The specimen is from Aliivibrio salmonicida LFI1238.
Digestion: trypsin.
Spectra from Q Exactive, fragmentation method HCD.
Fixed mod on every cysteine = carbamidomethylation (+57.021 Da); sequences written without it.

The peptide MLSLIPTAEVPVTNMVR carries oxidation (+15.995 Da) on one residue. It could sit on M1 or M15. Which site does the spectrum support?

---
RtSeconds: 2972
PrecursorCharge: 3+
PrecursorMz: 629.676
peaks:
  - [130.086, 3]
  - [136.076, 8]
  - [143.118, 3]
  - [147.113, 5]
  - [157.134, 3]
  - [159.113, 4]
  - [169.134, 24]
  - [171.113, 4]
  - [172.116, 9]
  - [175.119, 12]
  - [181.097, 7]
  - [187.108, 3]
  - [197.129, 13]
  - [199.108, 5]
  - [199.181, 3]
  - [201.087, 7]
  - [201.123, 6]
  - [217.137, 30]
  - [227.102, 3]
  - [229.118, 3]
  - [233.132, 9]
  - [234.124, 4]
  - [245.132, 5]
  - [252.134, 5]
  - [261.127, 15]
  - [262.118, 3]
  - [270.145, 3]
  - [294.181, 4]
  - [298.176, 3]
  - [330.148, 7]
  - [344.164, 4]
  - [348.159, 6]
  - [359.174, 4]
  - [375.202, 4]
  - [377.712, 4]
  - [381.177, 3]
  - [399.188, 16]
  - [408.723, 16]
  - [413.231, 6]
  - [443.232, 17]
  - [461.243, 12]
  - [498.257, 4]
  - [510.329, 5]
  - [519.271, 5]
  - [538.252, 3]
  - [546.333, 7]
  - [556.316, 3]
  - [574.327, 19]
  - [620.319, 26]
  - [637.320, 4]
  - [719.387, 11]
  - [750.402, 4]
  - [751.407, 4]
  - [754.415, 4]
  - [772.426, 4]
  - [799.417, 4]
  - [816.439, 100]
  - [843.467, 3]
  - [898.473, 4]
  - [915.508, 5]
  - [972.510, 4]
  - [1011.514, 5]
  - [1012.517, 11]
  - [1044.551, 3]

The modification is assigned to M1: M(+15.99)LSLIPTAEVPVTNMVR. The observation of b5 at 574.327, y5 at 620.319 and y7 at 816.439 is consistent with M1 and inconsistent with M15.

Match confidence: 99%
Interpreted peaks: {"171.113": "internal PT-CO", "175.119": "y1", "181.097": "internal PT-H2O", "197.129": "b2-CH4SO", "199.108": "internal PT", "201.087": "internal AE", "201.123": "internal LS", "229.118": "internal EV", "233.132": "a2", "252.134": "internal PTA-H2O", "261.127": "b2", "270.145": "internal PTA", "298.176": "internal PVT", "330.148": "b3-H2O", "348.159": "b3", "399.188": "internal PTAE", "408.723": "y7 2+", "443.232": "b4-H2O", "461.243": "b4", "498.257": "internal PTAEV", "510.329": "b5-CH4SO", "519.271": "y4", "546.333": "a5", "556.316": "b5-H2O", "574.327": "b5", "620.319": "y5", "719.387": "y6", "754.415": "b7-H2O", "772.426": "b7", "799.417": "y7-NH3", "816.439": "y7", "843.467": "b8", "915.508": "y8", "972.510": "b9", "1044.551": "y9"}